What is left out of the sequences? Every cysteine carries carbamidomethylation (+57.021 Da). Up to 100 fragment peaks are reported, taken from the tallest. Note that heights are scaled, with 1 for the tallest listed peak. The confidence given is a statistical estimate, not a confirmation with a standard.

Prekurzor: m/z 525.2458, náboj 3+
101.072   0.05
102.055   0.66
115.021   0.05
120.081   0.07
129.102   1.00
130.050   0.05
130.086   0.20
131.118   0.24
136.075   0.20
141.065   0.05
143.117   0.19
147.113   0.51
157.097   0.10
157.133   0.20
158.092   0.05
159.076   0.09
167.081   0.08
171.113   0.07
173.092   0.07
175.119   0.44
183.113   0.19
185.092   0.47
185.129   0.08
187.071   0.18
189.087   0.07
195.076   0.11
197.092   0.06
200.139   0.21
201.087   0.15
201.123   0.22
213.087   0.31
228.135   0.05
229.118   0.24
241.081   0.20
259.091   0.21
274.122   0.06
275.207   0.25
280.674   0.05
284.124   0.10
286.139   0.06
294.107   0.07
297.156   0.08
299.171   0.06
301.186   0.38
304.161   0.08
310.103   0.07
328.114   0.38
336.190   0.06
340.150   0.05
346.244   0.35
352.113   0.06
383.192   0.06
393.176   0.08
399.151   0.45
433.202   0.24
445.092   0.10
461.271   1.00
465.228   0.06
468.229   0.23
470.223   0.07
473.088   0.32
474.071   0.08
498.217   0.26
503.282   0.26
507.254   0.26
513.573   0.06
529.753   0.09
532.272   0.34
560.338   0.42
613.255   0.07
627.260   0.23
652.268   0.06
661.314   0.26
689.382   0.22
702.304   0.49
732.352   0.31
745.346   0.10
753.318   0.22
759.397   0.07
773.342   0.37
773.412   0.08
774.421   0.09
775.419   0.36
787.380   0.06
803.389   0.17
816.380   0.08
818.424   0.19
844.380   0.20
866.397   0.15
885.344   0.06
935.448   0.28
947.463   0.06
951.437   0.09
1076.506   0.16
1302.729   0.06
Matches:
#1 DPDAVEEEEVDAKK (high, 98%)
Modified residues: none
Elemental formula: C65H104N16O29
Calculated mass: 1572.7155 Da
Matched intensity: 44%
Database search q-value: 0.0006
Measured neutral mass: 1572.716 Da
Cleavage: one end was not made by the enzyme
Fragment annotation:
  102.055 immonium E
  129.102 y1-H2O
  130.086 y1-NH3
  147.113 y1
  185.092 a2
  195.076 b2-H2O
  213.087 b2
  275.207 y2
  280.674 y5++
  284.124 int(PDA)
  286.139 int(DAV)
  310.103 b3-H2O
  328.114 b3
  336.190 y6-H2O++
  346.244 y3
  383.192 int(PDAV)
  399.151 b4
  461.271 y4
  465.228 y8-H2O++
  470.223 a5
  498.217 b5
  529.753 y9-H2O++
  560.338 y5
  627.260 b6
  689.382 y6
  818.424 y7
  885.344 b8
  947.463 y8
  1076.506 y9

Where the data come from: Digestion of the proteins employed trypsin. MS used: Q Exactive HF.